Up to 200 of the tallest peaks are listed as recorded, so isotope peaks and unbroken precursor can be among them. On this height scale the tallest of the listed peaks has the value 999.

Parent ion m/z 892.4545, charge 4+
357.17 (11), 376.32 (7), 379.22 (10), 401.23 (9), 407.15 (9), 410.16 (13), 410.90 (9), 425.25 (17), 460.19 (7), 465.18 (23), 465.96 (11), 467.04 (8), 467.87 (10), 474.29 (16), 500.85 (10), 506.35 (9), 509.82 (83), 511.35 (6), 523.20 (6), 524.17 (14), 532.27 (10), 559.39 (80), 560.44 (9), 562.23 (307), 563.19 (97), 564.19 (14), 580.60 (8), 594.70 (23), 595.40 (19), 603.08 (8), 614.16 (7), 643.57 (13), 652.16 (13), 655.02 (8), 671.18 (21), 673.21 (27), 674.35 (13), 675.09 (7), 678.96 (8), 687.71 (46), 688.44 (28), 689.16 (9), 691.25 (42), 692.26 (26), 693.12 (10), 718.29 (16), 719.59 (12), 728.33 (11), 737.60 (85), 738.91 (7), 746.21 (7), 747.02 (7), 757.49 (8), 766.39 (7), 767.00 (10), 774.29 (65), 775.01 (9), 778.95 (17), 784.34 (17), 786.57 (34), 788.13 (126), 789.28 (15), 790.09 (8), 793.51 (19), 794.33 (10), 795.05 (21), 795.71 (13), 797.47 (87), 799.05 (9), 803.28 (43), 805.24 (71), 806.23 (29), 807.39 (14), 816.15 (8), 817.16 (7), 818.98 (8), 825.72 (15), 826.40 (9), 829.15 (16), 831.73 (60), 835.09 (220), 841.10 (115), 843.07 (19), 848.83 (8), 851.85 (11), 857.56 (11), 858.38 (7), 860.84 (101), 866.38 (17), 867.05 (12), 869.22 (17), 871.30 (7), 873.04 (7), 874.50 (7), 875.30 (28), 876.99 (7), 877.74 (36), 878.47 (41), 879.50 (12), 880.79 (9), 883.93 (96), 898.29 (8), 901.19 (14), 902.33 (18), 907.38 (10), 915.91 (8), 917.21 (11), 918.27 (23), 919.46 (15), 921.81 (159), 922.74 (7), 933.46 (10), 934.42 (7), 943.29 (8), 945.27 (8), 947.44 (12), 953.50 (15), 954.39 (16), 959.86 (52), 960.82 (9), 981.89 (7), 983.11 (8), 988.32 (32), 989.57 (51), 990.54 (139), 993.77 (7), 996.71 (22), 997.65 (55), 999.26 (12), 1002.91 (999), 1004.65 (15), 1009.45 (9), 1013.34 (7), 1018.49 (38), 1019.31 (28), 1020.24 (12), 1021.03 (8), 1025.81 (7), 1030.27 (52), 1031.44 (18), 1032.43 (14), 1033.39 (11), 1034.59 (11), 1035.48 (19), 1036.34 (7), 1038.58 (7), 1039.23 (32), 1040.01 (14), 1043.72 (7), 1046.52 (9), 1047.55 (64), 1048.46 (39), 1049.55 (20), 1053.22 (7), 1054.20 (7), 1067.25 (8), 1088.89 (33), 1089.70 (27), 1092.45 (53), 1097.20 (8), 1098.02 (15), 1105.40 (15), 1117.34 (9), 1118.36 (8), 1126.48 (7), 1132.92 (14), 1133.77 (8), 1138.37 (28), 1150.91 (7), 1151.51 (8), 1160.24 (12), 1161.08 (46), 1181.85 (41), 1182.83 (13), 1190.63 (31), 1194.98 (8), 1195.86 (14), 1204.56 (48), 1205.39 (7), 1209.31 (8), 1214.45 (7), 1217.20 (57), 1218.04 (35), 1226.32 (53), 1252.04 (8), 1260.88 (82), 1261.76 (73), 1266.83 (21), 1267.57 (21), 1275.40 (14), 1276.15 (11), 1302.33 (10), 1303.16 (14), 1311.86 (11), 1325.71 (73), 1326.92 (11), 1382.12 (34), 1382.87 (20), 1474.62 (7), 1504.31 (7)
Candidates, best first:
1. (tmt)-SGSAADTQAVADAVTYQLGFHSIELNEPPLVH	highly likely
Modified residues: a TMT 6/10/11-plex tag on the N-terminus; Molecular formula: C155[13C]4H245N40[15N]O52; Calculated monoisotopic mass: 3565.7892 Da; Matched intensity: 17%; Bond coverage: 8 of 31; From protein: Proteasome subunit beta type-6 (Psmb6, Q60692); Taxon: Mus musculus; Neutral mass: 3565.789 Da; Cleavage: one end was not made by the enzyme; Stretches of unproven order: S1-A9, A11-V14, T15-I23, E24-L25, P29-H32
Annotation: [(465.18, "y4"), (509.82, "b9^2+"), (559.39, "b10^2+"), (562.23, "y5"), (563.19, "y5 M+1"), (673.21, "y6-H2O"), (674.35, "y6-H2O M+1"), (691.25, "y6"), (737.60, "b14^2+"), (805.24, "y7"), (806.23, "y7 M+1"), (860.84, "b16-H2O^2+ or b16-NH3^2+"), (1260.88, "b23^2+")]

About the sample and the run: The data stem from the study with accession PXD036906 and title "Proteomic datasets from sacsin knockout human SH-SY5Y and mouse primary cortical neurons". organism=Mus musculus. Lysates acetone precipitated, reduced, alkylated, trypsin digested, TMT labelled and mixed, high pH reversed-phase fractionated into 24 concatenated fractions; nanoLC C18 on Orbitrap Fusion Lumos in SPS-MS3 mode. The digest was prepared with trypsin. Fragmentation used: CID. Expect fragment mass errors of up to 0.5 m/z.